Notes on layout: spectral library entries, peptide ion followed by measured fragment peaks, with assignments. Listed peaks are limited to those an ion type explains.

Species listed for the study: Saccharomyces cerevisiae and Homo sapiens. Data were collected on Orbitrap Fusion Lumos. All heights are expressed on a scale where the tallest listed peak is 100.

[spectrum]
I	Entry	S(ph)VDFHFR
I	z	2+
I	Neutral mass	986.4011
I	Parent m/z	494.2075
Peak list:
[110.072, 9%] <immonium H>
[112.087, 3%] <immonium R-NH3>
[120.081, 17%] <immonium F>
[140.012, 4%] <a1>
[169.097, 6%] <b2-H3PO4>
[175.119, 17%] <y1>
[239.079, 5%] <a2>
[284.125, 21%] <b3-H3PO4>
[303.662, 14%] <y4++>
[322.189, 20%] <y2>
[361.175, 15%] <y5++>
[445.221, 100%] <p-H3PO4++>
[459.248, 25%] <y3>
[606.317, 40%] <y4>
[721.343, 47%] <y5>
[820.408, 5%] <y6>
Confidence: 99%

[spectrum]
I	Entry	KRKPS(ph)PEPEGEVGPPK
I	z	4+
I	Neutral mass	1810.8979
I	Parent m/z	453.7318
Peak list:
[147.113, 5%] <y1>
[155.082, 16%] <int GP>
[187.072, 12%] <int EG>
[199.108, 6%] <int PE-CO>
[199.624, 4%] <y4++>
[226.156, 7%] <y2-H2O>
[227.103, 16%] <int PE>
[244.166, 28%] <y2>
[249.158, 6%] <y5++>
[252.135, 7%] <int GPP>
[284.125, 8%] <int PEG>
[323.209, 5%] <y3-H2O>
[338.717, 4%] <b6-H3PO4++>
[341.219, 52%] <y3>
[398.241, 100%] <y4>
[403.239, 34%] <b7-H3PO4++>
[413.168, 5%] <int EPEG>
[413.300, 7%] <b3>
[443.222, 5%] <b7-H2O++>
[451.766, 10%] <b8-H3PO4++>
[497.310, 38%] <y5>
[500.754, 12%] <b8++>
[516.287, 19%] <b9-H3PO4++>
[544.798, 30%] <b10-H3PO4++>
[565.276, 14%] <b9++>
[579.375, 10%] <b5-H3PO4>
[584.782, 6%] <b10-H2O++>
[593.787, 29%] <b10++>
[608.343, 4%] <y6-H2O>
[626.353, 4%] <y6>
[649.302, 10%] <b11-H2O++>
[658.307, 39%] <b11++>
[665.363, 5%] <y7-H2O>
[683.373, 20%] <y7>
[805.469, 14%] <b7-H3PO4>
[903.447, 8%] <b7>
Confidence: 99%

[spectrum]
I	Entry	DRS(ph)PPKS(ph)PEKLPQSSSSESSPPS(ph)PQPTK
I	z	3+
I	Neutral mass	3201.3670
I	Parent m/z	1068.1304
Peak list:
[226.119, 16%] <int PQ>
[255.110, 16%] <b2-NH3>
[272.136, 20%] <b2>
[327.203, 13%] <y3-H2O>
[341.158, 74%] <b3-H3PO4>
[345.214, 100%] <y3>
[439.135, 65%] <b3>
[570.327, 71%] <y5>
[592.782, 11%] <b10-H3PO4++>
[639.350, 20%] <y6-H3PO4>
[649.321, 22%] <b11-H3PO4++>
[649.821, 24%] <b11-H3PO4++ iso1>
[663.358, 20%] <b6-H3PO4>
[698.311, 12%] <b11++>
[736.401, 12%] <y7-H3PO4>
[761.335, 23%] <b6>
[830.358, 16%] <b7-H3PO4>
[833.453, 41%] <y8-H3PO4>
[855.405, 23%] <y17-H3PO4++>
[904.394, 15%] <y17++>
[931.431, 49%] <y8>
[1007.522, 14%] <y10-H3PO4>
[1029.802, 22%] <y27+++>
[1035.474, 36%] <p-H3PO4+++>
[1089.045, 14%] <y21-H3PO4++>
[1105.496, 16%] <y10>
[1297.629, 13%] <b11-H3PO4>
[1310.638, 14%] <y13-H3PO4>
[1397.651, 12%] <y14-H3PO4>
[1484.695, 17%] <y15-H3PO4>
[1709.797, 38%] <y17-H3PO4>
[1807.792, 14%] <y17>
[1808.785, 19%] <y17 iso1>
Confidence: 99%